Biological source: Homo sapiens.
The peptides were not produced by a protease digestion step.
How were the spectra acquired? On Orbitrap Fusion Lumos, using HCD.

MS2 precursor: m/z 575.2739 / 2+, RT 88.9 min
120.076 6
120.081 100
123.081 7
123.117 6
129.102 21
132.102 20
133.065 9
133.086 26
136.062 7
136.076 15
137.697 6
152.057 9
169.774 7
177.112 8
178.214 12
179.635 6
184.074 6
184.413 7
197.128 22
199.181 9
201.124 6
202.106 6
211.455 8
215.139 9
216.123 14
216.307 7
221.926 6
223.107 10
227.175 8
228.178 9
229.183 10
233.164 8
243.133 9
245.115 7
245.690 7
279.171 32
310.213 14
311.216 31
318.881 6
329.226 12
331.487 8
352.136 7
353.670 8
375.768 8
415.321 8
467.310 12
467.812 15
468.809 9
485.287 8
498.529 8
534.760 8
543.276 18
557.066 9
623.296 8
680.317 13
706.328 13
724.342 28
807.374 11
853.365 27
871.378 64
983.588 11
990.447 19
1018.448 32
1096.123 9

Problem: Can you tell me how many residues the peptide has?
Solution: 9 residues.

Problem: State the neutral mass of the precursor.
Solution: 1148.533 Da, i.e. (m/z − 1.00728) × 2.

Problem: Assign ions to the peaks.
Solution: 120.08 Imm-F, 871.38 b7, 1018.45 b8, 279.17 y2, 724.34 b6, 853.37 b7-H2O, 197.13 a2, 132.10 y1, 990.45 a8, 543.28 precursor-CH4SO++, 706.33 b6-H2O, 807.37 b7-CH4SO, 623.30 b5, 353.67 b6-H2O++

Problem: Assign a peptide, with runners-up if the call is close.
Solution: (-17.03)-QLFNHTM(+15.99)FI
Reliability: 98%

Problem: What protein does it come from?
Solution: Myosin-10 (MYH10, P35580), residues 485 to 493 (shared; other genes: 2).